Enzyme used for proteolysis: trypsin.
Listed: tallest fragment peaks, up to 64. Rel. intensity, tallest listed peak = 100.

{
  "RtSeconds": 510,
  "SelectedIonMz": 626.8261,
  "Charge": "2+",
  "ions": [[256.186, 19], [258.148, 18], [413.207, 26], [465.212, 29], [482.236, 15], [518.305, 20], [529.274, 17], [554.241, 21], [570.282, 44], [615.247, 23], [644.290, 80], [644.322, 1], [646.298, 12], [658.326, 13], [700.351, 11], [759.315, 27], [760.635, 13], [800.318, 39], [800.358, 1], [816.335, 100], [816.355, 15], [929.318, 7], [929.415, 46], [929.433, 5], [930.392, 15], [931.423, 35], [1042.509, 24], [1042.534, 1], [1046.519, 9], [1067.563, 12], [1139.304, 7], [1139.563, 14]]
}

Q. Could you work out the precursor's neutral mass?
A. 1251.638 Da. Working: subtract the proton mass 1.00728 from the m/z, then multiply by 2.

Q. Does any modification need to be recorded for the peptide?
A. Yes. Mods: carbamidomethylation on C8.

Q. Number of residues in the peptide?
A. The peptide has 11 residues.

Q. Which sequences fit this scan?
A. {"LPILGDAC[Carbamidomethyl]HTR": "99%"}

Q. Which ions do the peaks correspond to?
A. 465.212: y8(2+) | 570.282: y10(2+) | 644.290: y5 | 759.315: y6 | 816.335: y7 | 929.433: y8 | 1042.509: y9 | 1139.563: y10

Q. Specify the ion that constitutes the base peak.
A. The peak at m/z 816.335 is the ion y7, which here means the last 7 residues (GDACHTR), charge 1+.

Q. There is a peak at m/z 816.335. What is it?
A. At m/z 816.335 the ion is y7, which denotes the last 7 residues (GDACHTR), charge 1+.

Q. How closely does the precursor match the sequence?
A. The expected m/z is 626.8270, making the error -1.4 ppm.